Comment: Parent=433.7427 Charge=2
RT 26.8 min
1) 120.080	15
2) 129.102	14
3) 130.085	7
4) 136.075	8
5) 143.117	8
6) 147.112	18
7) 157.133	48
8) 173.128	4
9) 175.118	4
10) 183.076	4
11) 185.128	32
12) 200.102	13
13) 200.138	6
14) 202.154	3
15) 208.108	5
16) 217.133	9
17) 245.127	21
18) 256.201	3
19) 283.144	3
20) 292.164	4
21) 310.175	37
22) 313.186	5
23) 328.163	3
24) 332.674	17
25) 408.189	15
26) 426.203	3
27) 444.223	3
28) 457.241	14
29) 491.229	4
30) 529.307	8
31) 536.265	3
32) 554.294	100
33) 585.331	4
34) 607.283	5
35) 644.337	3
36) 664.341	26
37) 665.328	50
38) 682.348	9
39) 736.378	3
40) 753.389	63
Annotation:
mz,ion
147.11,y1 +K
310.18,y2 +Y
457.24,y3 +F
554.29,y4 +P
682.35,y5 +Q
753.39,y6 +A
185.13,b2 +IA
313.19,b3 +Q
129.10,y1-H2O
130.09,y1-NH3
292.16,y2-H2O
665.33,y5-NH3
157.13,a2
200.10,internal AQ
217.13,internal PF-CO
245.13,internal PF
408.19,internal PFY
444.22,internal AQPF
120.08,immonium F
136.08,immonium Y
Suggested sequence: IAQPFYK (confident)
Modifications: none | Calculated monoisotopic mass: 865.4698 Da | Mass error: +1.2 ppm | Backbone bonds with an ion: 6 of 6 | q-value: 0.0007 | From protein: Importin N-terminal domain-containing protein (xpo-1, Q23089) | Residues: 921-927

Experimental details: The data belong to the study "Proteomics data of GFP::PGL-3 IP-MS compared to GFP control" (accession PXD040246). The sample comes from Caenorhabditis elegans. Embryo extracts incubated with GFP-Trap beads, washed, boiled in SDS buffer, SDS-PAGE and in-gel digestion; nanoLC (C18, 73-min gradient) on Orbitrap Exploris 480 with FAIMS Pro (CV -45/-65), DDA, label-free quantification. Sample conditions: material: embryos; treatment: heat stress (26 °C); extract: GFP-Trap immunoprecipitation. Digestion was done with trypsin. Acquisition: HCD on Orbitrap Exploris 480.